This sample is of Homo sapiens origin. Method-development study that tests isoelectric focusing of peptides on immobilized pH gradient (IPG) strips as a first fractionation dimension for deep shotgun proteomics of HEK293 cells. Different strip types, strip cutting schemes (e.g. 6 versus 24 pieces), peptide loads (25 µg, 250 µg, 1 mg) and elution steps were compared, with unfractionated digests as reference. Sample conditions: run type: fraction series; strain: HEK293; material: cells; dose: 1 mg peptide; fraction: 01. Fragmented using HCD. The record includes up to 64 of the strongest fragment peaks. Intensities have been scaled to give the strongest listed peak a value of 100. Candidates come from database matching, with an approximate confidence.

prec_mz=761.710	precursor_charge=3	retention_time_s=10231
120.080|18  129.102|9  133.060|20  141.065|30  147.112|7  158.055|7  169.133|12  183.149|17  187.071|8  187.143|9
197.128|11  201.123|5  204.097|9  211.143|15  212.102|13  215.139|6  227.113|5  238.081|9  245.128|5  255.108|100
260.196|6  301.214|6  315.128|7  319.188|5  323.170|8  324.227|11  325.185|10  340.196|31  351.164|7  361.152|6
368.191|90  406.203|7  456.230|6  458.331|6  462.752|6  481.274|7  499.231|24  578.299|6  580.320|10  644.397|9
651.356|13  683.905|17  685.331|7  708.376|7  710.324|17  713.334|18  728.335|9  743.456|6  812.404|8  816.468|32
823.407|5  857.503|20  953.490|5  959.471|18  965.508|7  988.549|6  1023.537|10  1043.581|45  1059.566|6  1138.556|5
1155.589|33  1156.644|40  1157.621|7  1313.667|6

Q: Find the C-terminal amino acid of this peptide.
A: N, that is, asparagine.

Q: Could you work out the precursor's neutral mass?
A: (m/z − 1.00728) × 3 = 2282.108 Da.

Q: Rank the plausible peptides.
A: (carb)-PNLMQTLEGTPVFVHAGPFAN
Confidence in the match: 99%
Close rivals: none found

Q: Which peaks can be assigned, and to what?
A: 120.080 immonium F | 133.060 y1 | 141.065 b1 | 169.133 internal-PV-CO | 187.071 y2-NH3 | 187.143 internal-TL-CO | 197.128 internal-PV | 204.097 y2 | 215.139 internal-TL | 227.113 a2 | 238.081 b2-NH3 | 245.128 internal-PF | 255.108 b2 | 340.196 a3 | 351.164 y3 | 361.152 internal-MQT | 368.191 b3 | 499.231 b4 | 578.299 y11²⁺ | 580.320 internal-PVFVH | 651.356 internal-PVFVHA | 710.324 b6-H2O | 713.334 y7 | 728.335 b6 | 812.404 y8 | 823.407 b7-H2O | 959.471 y9 | 1138.556 y11-NH3 | 1155.589 y11 | 1313.667 y13